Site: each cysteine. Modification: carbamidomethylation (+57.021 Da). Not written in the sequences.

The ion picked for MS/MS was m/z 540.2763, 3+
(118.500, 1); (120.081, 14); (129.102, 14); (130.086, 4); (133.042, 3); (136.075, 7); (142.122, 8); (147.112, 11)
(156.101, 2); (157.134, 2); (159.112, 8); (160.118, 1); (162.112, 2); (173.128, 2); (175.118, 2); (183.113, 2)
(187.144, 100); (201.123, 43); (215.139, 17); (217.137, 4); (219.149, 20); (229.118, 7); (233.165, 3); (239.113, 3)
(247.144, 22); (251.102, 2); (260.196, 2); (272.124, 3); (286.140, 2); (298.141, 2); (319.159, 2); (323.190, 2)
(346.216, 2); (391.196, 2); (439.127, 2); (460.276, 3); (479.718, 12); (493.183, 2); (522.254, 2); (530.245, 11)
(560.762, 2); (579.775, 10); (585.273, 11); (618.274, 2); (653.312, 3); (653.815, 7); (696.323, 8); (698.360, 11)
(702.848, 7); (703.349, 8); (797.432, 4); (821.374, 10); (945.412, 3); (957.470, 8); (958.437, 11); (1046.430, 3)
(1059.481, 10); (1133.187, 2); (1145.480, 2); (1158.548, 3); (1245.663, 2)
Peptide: TIVFVTHDMDEAIK
Confidence: 99%
Lower-ranked matches: none in contention
Modified residues: none
Chemical formula: C72H115N17O23S
Monoisotopic mass: 1617.8072 Da
Explained intensity: 72%
Measured neutral mass: 1617.807 Da
Matched peaks: {"147.112": "y1", "260.196": "y2", "460.276": "y4", "821.374": "y7", "958.437": "y8", "479.718": "y8 2+", "1059.481": "y9", "530.245": "y9 2+", "1158.548": "y10", "579.775": "y10 2+", "653.312": "y11 2+", "702.848": "y12 2+", "215.139": "b2", "129.102": "y1-H2O", "130.086": "y1-NH3", "187.144": "a2", "173.128": "internal VT-CO", "183.113": "internal VT-H2O", "201.123": "internal VT", "219.149": "internal VF-CO", "239.113": "internal TH", "247.144": "internal VF", "346.216": "internal VFV", "120.081": "imm F", "703.349": "y12 2+ iso1"}

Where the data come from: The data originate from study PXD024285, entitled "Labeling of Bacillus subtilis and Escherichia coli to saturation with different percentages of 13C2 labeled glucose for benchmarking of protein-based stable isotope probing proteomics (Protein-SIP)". Organisms in this study: Escherichia coli and Bacillus subtilis subsp. subtilis 6051-HGW. Conditions of this sample: strain: ATCC 6051; material: cells; medium: Bacillus minimal medium with glucose; treatment: glucose-2-13C labeling; dose: 0% 13C2 glucose (natural abundance). Proteins were cut into peptides with trypsin. The instrument was Q Exactive Plus, and the fragmentation method was HCD.